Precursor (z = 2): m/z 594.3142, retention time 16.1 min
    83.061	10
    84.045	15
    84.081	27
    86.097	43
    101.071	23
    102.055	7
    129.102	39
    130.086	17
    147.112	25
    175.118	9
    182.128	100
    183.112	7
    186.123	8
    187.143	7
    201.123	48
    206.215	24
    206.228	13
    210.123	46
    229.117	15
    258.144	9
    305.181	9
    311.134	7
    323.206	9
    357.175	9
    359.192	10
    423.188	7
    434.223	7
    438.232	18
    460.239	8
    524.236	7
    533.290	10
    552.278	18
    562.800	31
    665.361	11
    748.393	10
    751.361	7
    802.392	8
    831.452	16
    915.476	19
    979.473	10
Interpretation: DLQAQVVESAK
Confidence in the match: near certain
Mods: none
Elemental formula: C50H86N14O19
Calculated monoisotopic mass: 1186.6194 Da
Backbone bonds with an ion: 6 of 10
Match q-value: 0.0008
Protein: Immunoglobulin G-binding protein G (spg, P06654)
Protein positions: 139-149
Organism: Streptococcus sp.
Observed mass: 1186.614 Da
Order taken from the database: D1-L2, A4-V6, S9-A10
Ions assigned:
84.045,imm E-H2O
84.081,imm K-NH3
86.097,imm L/I
101.071,imm Q
102.055,imm E
129.102,y1-H2O
130.086,y1-NH3
147.112,y1
201.123,a2
229.117,b2
258.144,y5-H2O(2+)
305.181,y3
357.175,b3
434.223,y4
533.290,y5
831.452,y8

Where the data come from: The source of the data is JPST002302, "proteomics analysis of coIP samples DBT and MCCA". The specimen is from Mus musculus. Sample details: treatment: anti-DBT antibody pull-down. Proteolysis: trypsin. The measurements used Q Exactive as the mass spectrometer and HCD for fragmentation.